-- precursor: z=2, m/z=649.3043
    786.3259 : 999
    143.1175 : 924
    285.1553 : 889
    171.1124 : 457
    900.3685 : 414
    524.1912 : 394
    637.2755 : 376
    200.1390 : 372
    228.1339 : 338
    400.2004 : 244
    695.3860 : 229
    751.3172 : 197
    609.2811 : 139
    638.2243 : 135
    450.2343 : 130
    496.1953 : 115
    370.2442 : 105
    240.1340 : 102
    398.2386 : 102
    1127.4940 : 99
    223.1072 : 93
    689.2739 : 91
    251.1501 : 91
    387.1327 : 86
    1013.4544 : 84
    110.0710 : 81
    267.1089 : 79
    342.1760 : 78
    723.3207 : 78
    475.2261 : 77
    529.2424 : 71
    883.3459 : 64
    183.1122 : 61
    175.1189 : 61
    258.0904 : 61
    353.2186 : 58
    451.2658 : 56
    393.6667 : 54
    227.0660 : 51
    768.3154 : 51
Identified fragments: y6 at 786.3259, a2 at 143.1175, b3 at 285.1553, b2 at 171.1124, y7 at 900.3685, internal-PC(+57.02)EH at 524.1912, internal-PC(+57.02)EHI at 637.2755, internal-IN-CO at 200.1390, internal-IN at 228.1339, y3 at 400.2004, a4 at 370.2442, b4 at 398.2386, y9 at 1127.4940, y5 at 689.2739, internal-HI at 251.1501, internal-PC(+57.02)E at 387.1327, y8 at 1013.4544, immonium H at 110.0710, internal-EH at 267.1089, internal-NLN at 342.1760, y4 at 529.2424, y7-NH3 at 883.3459, internal-PC(+57.02) at 258.0904, y6^2 at 393.6667, y6-H2O at 768.3154
Call: GINLNPC(+57.02)EHIM
Match confidence: 0.99
Calculated mass: 1296.5955 Da; Precursor error: -1.1 ppm; Matched intensity: 81%; Bonds covered: 7 of 10; Cleavage: one end was not made by the enzyme; Order not fixed by the main ion series: G1-I2, H9-M11

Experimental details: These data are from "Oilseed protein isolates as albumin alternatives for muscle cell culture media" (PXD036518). Peptides were produced with trypsin as the protease. Fragmentation: HCD; instrument: Orbitrap Exploris 480.